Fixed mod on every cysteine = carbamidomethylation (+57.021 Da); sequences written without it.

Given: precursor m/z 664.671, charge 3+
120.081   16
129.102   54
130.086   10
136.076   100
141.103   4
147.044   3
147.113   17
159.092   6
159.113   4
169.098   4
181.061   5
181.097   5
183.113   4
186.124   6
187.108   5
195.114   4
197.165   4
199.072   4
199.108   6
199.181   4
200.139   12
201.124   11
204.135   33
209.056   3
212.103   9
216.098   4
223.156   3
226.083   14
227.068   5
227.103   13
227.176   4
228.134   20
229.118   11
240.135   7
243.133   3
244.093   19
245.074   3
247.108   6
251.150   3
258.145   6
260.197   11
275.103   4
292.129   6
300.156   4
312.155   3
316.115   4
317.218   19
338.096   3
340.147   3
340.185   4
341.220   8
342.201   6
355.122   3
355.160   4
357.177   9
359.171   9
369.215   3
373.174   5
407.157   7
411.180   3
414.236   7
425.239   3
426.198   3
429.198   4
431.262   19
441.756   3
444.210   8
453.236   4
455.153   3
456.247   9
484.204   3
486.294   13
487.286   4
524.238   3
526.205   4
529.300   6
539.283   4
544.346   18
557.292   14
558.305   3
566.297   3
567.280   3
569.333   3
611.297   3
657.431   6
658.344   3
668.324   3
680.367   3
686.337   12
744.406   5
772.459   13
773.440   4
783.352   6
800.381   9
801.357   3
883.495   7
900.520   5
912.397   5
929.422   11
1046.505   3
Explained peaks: 147.113 (y1 +K); 204.135 (y2 +G); 317.218 (y3 +I); 159.113 (y3++); 431.262 (y4 +N); 544.346 (y5 +L); 657.431 (y6 +I); 772.459 (y7 +D); 900.520 (y8 +Q); 258.145 (b2 +KE); 373.174 (b3 +D); 444.210 (b4 +A); 557.292 (b5 +L); 686.337 (b6 +E); 800.381 (b7 +N); 929.422 (b8 +E); 129.102 (y1-H2O); 130.086 (y1-NH3); 186.124 (y2-H2O); 187.108 (y2-NH3); 414.236 (y4-NH3); 883.495 (y8-NH3); 441.756 (y8-H2O++); 240.135 (b2-H2O); 355.160 (b3-H2O); 426.198 (b4-H2O); 539.283 (b5-H2O); 668.324 (b6-H2O); 783.352 (b7-NH3); 912.397 (b8-NH3); 529.300 (a5); 658.344 (a6); 199.181 (int(IL-CO)); 200.139 (int(LN-CO)); 201.124 (int(DI-CO)); 216.098 (int(EN-CO)); 226.083 (int(EN-H2O)); 227.176 (int(IL)); 228.134 (int(LN)); 229.118 (int(DI)); 243.133 (int(LE)); 244.093 (int(EN)); 292.129 (int(YQ)); 300.156 (int(DAL)); 316.115 (int(EDA)); 341.220 (int(ILN)); 342.201 (int(DIL)); 357.177 (int(LEN)); 407.157 (int(NEY)); 429.198 (int(EDAL)); 456.247 (int(DILN)); 136.076 (Y immonium)
ID: KEDALENEYQDILNIGK
Estimated probability: 0.99
Modifications: none
Elemental formula: C86H138N22O32
Calculated mass: 1990.9848 Da
From protein: Iron compound ABC transporter, periplasmic iron compound-binding protein, putative (TDE_0758, Q73PN9)
Neutral mass: 1990.991 Da
Residues whose order the peaks leave open: K1-E2

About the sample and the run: Source organism: Treponema denticola ATCC 35405. Sample conditions: strain: ATCC 35405. Proteins were cut into peptides with trypsin. Acquired on Q Exactive with HCD.